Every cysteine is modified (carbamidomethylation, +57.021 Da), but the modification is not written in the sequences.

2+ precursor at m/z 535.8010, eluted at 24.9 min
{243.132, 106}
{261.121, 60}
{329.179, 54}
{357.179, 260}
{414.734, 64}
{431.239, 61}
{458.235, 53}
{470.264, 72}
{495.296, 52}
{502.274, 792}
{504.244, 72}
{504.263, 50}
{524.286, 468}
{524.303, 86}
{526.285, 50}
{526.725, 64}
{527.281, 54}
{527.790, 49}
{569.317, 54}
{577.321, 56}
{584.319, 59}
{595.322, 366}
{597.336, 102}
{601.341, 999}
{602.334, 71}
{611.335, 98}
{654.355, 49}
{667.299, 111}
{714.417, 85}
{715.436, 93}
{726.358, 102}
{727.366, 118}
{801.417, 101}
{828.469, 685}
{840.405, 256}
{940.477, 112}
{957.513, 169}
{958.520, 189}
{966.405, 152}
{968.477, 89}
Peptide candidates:
* IENLVAQQR (confidence 99%)
Mods: none
Share of listed intensity explained: 57%
Cleavages seen: 6 of 8
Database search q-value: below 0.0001
Organism: Flavobacterium johnsoniae
Observed mass: 1069.587 Da
Residues whose order the peaks leave open: Q7-R9
Fragment annotation:
mz,ion
243.132,b2+
329.179,a3+
357.179,b3+
414.734,y7++
431.239,y3+
470.264,b4+
502.274,y4+
527.281,p-NH3++
584.319,y5-NH3+
601.341,y5+
714.417,y6+
828.469,y7+
940.477,y8-NH3+
957.513,y8+
958.520,y8+ M+1

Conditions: The sample derives from Flavobacterium johnsoniae. The sample: medium: CYE medium. Digestion was done with trypsin. Mass spectrometer: timsTOF Pro.